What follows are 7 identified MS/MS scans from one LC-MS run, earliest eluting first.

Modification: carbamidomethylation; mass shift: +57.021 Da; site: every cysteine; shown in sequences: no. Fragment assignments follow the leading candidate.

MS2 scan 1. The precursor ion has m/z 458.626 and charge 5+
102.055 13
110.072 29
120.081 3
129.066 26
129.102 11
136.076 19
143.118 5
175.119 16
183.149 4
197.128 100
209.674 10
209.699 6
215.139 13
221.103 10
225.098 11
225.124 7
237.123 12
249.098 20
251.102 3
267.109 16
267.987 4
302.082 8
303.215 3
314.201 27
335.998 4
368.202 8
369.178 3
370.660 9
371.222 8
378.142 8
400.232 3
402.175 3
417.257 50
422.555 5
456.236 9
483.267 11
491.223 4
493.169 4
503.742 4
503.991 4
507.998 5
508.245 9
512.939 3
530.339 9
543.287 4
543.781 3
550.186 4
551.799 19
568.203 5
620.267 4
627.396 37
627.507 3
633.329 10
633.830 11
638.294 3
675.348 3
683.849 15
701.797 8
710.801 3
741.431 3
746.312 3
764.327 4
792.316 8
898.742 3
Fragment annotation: 175.12 [y1 +R], 303.22 [y2 +K], 417.26 [y3 +N], 530.34 [y4 +I], 627.40 [y5 +P], 314.20 [y5++], 741.43 [y6 +N], 371.22 [y6++], 483.27 [y8++ +SH], 551.80 [y9++ +H], 368.20 [y9+++], 633.33 [y10++ +Y], 422.56 [y10+++], 683.85 [y11++ +T], 456.24 [y11+++], 512.94 [y13+++ +GI], 400.23 [y3-NH3], 543.29 [y9-NH3++], 675.35 [y11-NH3++], 225.12 [b2-H2O], 491.22 [b4-H2O], 620.27 [b5-H2O], 792.32 [b7-H2O], 102.06 [a1], 215.14 [a2], 225.10 [int HS], 249.10 [int EH-H2O], 267.11 [int EH], 402.18 [int TYH], 110.07 [imm(H)], 136.08 [imm(Y)], 633.83 [y10++ M+1]
ID: EIEHEN[+0.9840]GITYHSHNPINKR
Probability: 90%
Other possibilities: none
Calculated monoisotopic mass: 2288.0934 Da
Bond coverage: 11 of 18

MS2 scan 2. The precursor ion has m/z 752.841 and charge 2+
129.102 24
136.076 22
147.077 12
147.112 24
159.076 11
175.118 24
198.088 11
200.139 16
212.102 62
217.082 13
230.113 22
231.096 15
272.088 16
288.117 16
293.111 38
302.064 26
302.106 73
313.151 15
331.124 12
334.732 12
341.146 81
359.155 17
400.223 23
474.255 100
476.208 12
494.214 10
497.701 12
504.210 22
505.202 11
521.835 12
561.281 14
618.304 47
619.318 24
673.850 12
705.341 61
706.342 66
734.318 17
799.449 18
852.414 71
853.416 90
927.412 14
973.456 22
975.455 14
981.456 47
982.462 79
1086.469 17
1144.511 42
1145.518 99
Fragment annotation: 147.11 [y1 +K], 474.26 [y4 +PTE], 561.28 [y5 +S], 618.30 [y6 +G], 705.34 [y7 +S], 852.41 [y8 +F], 981.46 [y9 +E], 1144.51 [y10 +Y], 230.11 [b3 +AGT], 359.16 [b4 +E], 129.10 [y1-H2O], 212.10 [b3-H2O], 341.15 [b4-H2O], 504.21 [b5-H2O], 159.08 [int GT], 231.10 [int TE], 288.12 [int GTE], 293.11 [int EY], 136.08 [imm(Y)], 706.34 [y7 M+1], 853.42 [y8 M+1], 982.46 [y9 M+1], 1145.52 [y10 M+1]
ID: AGTEYEFSGSPTEK as its M+2 isotope
Probability: 99%
Other possibilities: none
Calculated monoisotopic mass: 1501.6573 Da
Bond coverage: 9 of 13

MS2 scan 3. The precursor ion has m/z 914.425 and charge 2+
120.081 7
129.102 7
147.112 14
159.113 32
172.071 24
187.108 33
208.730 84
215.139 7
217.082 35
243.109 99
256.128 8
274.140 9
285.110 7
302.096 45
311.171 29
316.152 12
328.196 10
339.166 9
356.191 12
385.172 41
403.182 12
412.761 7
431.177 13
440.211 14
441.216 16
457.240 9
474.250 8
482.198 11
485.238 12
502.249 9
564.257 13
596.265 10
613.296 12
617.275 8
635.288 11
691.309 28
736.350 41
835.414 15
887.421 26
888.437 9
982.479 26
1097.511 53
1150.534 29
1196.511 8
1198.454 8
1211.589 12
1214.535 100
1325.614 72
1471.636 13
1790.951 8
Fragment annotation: 147.11 [y1 +K], 441.22 [y3 +FM[+15.9949]], 691.31 [y5 +SY], 887.42 [y7 +PV], 1214.54 [y10 +PDD], 1471.64 [y12 +EQ], 172.07 [b2 +GN], 243.11 [b3 +A], 356.19 [b4 +L], 485.24 [b5 +E], 613.30 [b6 +Q], 129.10 [y1-H2O], 1150.53 [y10-CH4SO], 1196.51 [y10-H2O], 339.17 [b4-NH3], 596.27 [b6-NH3], 328.20 [a4], 457.24 [a5], 120.08 [imm(F)]
ID: GNALEQPDDPVSYFM[+15.9949]K as its M+1 isotope
Probability: 90%
Other possibilities: none
Calculated monoisotopic mass: 1825.8193 Da
Bond coverage: 9 of 15

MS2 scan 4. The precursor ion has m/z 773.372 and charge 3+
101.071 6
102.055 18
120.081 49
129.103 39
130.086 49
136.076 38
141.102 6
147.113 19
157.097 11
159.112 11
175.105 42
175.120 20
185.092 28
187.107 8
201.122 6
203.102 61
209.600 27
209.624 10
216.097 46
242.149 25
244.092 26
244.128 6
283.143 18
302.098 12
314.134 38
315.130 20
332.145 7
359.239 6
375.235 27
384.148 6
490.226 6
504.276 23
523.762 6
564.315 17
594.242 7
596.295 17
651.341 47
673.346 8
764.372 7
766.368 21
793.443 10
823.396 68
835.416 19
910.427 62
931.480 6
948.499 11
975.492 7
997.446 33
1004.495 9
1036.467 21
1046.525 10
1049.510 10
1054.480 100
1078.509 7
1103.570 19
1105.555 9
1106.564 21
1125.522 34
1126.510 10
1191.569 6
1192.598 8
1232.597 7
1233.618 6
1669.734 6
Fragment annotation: 175.12 [y1 +R], 375.24 [y3 +TV], 504.28 [y4 +E], 651.34 [y5 +F], 766.37 [y6 +D], 823.40 [y7 +G], 910.43 [y8 +S], 997.45 [y9 +S], 1054.48 [y10 +G], 1125.52 [y11 +A], 203.10 [b2 +TT], 332.15 [b3 +E], 594.24 [b5 +FD], 835.42 [b7 +KL], 948.50 [b8 +I], 1191.57 [b10 +NE], 596.30 [b10++], 244.13 [y4-NH3++], 490.23 [y9-H2O++], 1036.47 [y10-H2O], 185.09 [b2-H2O], 314.13 [b3-H2O], 931.48 [b8-NH3], 175.11 [a2], 201.12 [int TV], 216.10 [int AGS], 244.09 [int NE], 315.13 [int NEA], 102.06 [imm(E)], 120.08 [imm(F)]
ID: TTEFDKLINEAGSSGDFETVR as its M+2 isotope
Probability: 99%
Other possibilities: none
Calculated monoisotopic mass: 2315.0917 Da
Bond coverage: 15 of 20

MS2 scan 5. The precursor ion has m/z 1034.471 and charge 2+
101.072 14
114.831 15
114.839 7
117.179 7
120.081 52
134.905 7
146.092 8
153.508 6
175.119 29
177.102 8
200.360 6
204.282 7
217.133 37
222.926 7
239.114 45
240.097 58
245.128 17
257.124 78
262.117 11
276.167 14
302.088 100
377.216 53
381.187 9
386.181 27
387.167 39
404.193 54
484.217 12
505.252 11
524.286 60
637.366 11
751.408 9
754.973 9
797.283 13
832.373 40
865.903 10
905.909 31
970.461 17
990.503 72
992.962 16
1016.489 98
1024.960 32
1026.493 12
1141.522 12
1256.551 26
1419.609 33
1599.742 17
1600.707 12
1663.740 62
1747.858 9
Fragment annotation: 175.12 [y1 +R], 276.17 [y2 +T], 377.22 [y3 +T], 524.29 [y4 +F], 637.37 [y5 +I], 751.41 [y6 +N], 1026.49 [y8 +M[+15.9949]Q], 1141.52 [y9 +D], 1256.55 [y10 +D], 1419.61 [y11 +Y], 1663.74 [y13 +PF], 832.37 [y13++], 905.91 [y14++ +F], 257.12 [b2 +QQ], 404.19 [b3 +F], 1599.74 [y13-CH4SO], 239.11 [b2-H2O], 240.10 [b2-NH3], 386.18 [b3-H2O], 387.17 [b3-NH3], 484.22 [b4-NH3], 101.07 [a1], 1024.96 [precursor-H2O++], 217.13 [int FP-CO], 245.13 [int FP], 120.08 [imm(F)]
ID: QQFPFYDDM[+15.9949]QNIFTTR as its M+1 isotope
Probability: 99%
Other possibilities: none
Calculated monoisotopic mass: 2065.9204 Da
Bond coverage: 12 of 15

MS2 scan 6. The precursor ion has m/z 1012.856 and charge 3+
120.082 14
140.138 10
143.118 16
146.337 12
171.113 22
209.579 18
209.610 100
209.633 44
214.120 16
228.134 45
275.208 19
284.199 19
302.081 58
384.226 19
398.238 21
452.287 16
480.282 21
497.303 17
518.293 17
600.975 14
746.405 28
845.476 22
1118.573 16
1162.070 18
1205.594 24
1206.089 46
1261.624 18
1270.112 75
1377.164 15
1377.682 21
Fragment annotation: 275.21 [y2 +KK], 518.29 [y4 +QD], 746.41 [y6 +DI], 845.48 [y7 +V], 1118.57 [y19++], 1162.07 [y20++ +S], 1205.59 [y21++ +S], 1270.11 [y22++ +E], 171.11 [b2 +GL], 284.20 [b3 +I], 398.24 [b4 +N], 497.30 [b5 +V], 1261.62 [y22-NH3++], 480.28 [b5-NH3], 143.12 [a2], 214.12 [int NV], 228.13 [int IN], 120.08 [imm(F)], 1206.09 [y21++ M+1]
ID: GLINVESSSTIESELQENFIVDIQDKK as its M+1 isotope
Probability: 90%
Other possibilities: none
Calculated monoisotopic mass: 3034.5346 Da
Bond coverage: 11 of 26

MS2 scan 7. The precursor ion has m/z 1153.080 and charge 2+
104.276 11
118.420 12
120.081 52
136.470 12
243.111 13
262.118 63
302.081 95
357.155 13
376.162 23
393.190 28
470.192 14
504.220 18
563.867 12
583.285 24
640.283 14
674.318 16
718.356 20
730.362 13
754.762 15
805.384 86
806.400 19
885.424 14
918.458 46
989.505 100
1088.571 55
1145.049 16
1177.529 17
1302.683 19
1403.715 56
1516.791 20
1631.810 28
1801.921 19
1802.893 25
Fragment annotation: 718.36 [y7], 805.38 [y8 +S], 918.46 [y9 +L], 989.51 [y10 +A], 1088.57 [y11 +V], 1302.68 [y13 +DV], 1403.72 [y14 +T], 1516.79 [y15 +L], 1631.81 [y16 +D], 1801.92 [y18 +GL], 262.12 [b2 +FN], 376.16 [b3 +N], 504.22 [b4 +Q], 674.32 [b6 +GL], 885.42 [b8-NH3], 243.11 [int NQ], 120.08 [imm(F)]
ID: FNNQGLDLTDVVALSGSHTIGF
Probability: 99%
Other possibilities: none
Calculated monoisotopic mass: 2304.1386 Da
Bond coverage: 12 of 21

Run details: Taxonomy: Arabidopsis thaliana. Atlas of the proteome and phosphoproteome of 30 tissues of Arabidopsis thaliana Col-0, with protein complex profiling by size-exclusion chromatography in leaf, flower and root, and a seed protein chase experiment with cycloheximide or MG132 over 8 to 24 h. Each sample was deeply fractionated offline, so runs are fractions of samples. Recorded for this sample: strain: Columbia-0; genotype: wild type. Protease used: trypsin. Spectra were recorded on Q Exactive HF using HCD fragmentation.